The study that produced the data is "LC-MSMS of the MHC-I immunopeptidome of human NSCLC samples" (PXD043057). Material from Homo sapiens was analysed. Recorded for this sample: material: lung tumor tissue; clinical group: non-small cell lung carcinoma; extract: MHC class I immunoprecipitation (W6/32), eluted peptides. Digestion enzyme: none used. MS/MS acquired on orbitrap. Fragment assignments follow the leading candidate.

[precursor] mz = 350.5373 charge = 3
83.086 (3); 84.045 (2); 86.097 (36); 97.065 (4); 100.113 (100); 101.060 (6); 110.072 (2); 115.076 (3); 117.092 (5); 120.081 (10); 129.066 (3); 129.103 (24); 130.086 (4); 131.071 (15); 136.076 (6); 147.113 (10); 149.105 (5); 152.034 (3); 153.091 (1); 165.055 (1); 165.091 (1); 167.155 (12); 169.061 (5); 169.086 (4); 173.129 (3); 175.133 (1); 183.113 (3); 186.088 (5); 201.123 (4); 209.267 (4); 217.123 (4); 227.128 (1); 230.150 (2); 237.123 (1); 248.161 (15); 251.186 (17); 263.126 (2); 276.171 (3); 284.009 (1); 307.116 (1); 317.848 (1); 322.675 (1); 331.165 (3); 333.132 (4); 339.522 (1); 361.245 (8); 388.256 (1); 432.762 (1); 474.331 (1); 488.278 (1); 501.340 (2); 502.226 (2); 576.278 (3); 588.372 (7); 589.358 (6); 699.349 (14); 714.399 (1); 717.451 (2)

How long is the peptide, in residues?
9 residues.

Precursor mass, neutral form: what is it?
(m/z − 1.00728) × 3 = 1048.590 Da.

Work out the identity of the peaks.
147.113: y(1) +K | 248.161: y(2) +T | 361.245: y(3) +I | 474.331: y(4) +I | 589.358: y(5) +D | 717.451: y(6) +K | 432.762: y(7)^2+ +F | 186.088: b(2) +GQ | 576.278: b(5) +FKD | 129.103: y(1)-18 | 130.086: y(1)-17 | 230.150: y(2)-18 | 488.278: y(8)-17^2+ | 169.061: b(2)-17 | 84.045: Q-17 immonium | 86.097: L/I immonium | 120.081: F immonium

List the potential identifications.
GQFKDIITK [0.99]

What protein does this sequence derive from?
Clathrin heavy chain 2 (CLTCL1, P53675), residues 1389 to 1397; it is shared, with other genes numbering 1.